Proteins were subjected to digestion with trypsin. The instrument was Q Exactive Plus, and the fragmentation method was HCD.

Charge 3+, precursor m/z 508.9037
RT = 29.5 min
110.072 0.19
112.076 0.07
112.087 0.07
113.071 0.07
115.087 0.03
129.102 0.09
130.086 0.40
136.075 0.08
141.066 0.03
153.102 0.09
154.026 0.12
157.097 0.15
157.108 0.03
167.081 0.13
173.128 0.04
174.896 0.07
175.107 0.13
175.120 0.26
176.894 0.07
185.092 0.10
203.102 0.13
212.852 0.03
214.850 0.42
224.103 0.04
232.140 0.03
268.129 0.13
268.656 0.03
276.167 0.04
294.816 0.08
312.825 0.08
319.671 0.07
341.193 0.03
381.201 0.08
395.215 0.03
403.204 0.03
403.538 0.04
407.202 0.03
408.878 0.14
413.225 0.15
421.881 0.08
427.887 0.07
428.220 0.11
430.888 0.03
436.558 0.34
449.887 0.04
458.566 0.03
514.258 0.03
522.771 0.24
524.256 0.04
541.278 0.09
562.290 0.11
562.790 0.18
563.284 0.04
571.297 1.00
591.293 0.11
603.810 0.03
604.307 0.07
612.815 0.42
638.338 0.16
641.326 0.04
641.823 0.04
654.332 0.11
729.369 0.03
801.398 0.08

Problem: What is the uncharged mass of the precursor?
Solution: Taking the proton mass 1.00728 off the m/z and then multiplying by 3 gives 1523.689 Da.

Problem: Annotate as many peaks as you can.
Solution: y1 +R (175.120) | y2 +T (276.167) | y3 +H (413.225) | y4 +Q (541.278) | y5 +P (638.338) | y5++ (319.671) | y6 +Y (801.398) | y8++ +SR (522.771) | y9++ +P (571.297) | y9+++ (381.201) | b2 +TT (203.102) | y1-H2O (157.108) | y3-H2O (395.215) | y4-NH3 (524.256) | y8-NH3++ (514.258) | y9-H2O++ (562.290) | y10-H3PO4++ (612.815) | b2-H2O (185.092) | a2 (175.107) | int(PSR) (341.193) | int(SRY) (407.202) | int(PSRYPQ) (729.369) | imm(H) (110.072) | imm(R-NH3) (112.087) | imm(Y) (136.075)

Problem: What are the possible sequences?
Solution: TTT[+79.9663]PSRYPQHTR
Match probability: 0.99